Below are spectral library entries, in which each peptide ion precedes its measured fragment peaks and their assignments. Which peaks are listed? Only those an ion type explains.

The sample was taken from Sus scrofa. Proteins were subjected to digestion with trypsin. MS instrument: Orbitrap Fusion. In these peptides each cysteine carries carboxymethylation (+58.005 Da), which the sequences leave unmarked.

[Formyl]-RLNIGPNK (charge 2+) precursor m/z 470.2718
582.340: 100 b5
129.103: 64 y1-H2O
497.323: 46 a4
412.233: 45 b3
793.436: 33 b7
147.113: 32 y1
525.318: 23 b4
130.087: 23 y1-NH3
415.232: 18 y4
461.764: 16 p-NH3++
358.211: 14 y3
765.441: 13 a7
554.345: 12 a5
212.104: 11 int PN
291.673: 10 b5++
341.184: 10 y3-NH3
244.130: 9 y2-NH3
395.206: 8 b3-NH3
398.206: 6 y4-NH3
261.157: 6 y2
185.104: 6 b1
565.313: 5 b5-NH3
Conf.: 0.90